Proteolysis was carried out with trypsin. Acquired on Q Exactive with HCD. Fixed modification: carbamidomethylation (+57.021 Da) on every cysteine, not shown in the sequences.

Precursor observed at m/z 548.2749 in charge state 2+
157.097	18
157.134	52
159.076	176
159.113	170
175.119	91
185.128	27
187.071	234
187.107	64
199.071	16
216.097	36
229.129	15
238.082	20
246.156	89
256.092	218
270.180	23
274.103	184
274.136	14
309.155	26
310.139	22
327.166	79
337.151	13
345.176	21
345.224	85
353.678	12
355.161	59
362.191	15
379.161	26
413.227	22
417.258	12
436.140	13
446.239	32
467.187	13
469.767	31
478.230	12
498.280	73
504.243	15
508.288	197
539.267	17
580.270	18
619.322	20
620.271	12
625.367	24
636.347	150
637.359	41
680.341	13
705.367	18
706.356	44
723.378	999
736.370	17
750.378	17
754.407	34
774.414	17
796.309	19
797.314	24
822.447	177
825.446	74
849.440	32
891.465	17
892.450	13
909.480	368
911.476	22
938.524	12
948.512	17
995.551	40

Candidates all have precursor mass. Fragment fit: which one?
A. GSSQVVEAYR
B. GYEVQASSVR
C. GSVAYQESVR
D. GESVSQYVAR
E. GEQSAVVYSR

(D)

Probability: 0.99
Annotated peaks: 723.378 y6, 909.480 y8, 187.071 b2, 256.092 b3-H2O, 508.288 y4, 274.103 b3, 822.447 y7, 159.076 a2, 159.113 int(SV-CO), 636.347 y5, 175.119 y1, 246.156 y2, 345.224 y3, 187.107 int(SV), 355.161 b4-H2O, 706.356 y6-NH3, 216.097 int(SQ), 446.239 y8-H2O²⁺, 379.161 int(SQY), 619.322 y5-NH3, 705.367 y6-H2O, 539.267 parent-H2O²⁺, 891.465 y8-H2O, 362.191 y6²⁺, 229.129 y2-NH3, 892.450 y8-NH3, 478.230 int(VSQY), 353.678 y6-NH3²⁺
Another precursor seems to contribute: VGLAEHELVK/2 at m/z 547.81, with 157.097 b2, 270.180 b3, 625.367 y5, 754.407 y6, 825.446 y7, 948.512 b9, 995.551 y9